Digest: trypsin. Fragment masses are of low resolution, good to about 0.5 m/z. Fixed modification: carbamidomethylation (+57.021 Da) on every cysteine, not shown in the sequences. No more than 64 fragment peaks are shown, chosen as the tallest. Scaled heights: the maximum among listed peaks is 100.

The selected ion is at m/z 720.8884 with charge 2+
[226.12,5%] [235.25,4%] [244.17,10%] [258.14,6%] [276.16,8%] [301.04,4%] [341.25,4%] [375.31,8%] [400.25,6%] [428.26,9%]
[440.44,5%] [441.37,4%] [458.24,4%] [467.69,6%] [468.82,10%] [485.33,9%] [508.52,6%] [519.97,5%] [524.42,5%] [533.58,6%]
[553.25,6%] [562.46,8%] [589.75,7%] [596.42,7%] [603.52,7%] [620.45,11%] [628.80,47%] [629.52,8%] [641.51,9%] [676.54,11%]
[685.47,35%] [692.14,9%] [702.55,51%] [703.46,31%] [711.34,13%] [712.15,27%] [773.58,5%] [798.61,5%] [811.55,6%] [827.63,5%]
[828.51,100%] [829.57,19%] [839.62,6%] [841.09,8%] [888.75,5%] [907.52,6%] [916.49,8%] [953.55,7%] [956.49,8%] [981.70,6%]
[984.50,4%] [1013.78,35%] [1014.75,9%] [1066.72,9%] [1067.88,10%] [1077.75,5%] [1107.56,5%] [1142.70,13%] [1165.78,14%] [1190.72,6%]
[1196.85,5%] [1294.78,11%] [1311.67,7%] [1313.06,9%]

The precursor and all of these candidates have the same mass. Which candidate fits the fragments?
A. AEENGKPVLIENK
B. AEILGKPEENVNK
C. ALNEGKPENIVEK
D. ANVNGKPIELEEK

Candidate C. A count of matched b and y ions gives 4 for A, 6 for B, 16 for C and 6 for D.

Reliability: high, 99%
Peak identities:
276.16 y2
375.31 y3
828.51 y7
1013.78 y9
1142.70 y10
628.80 y11^2+
685.47 y12^2+
428.26 b4
485.33 b5
839.62 b8
953.55 b9
1066.72 b10
1165.78 b11
1294.78 b12
676.54 y12-H2O^2+
596.42 b6-NH3
400.25 a4
712.15 precursor-H2O^2+
829.57 y7 isotope
1014.75 y9 isotope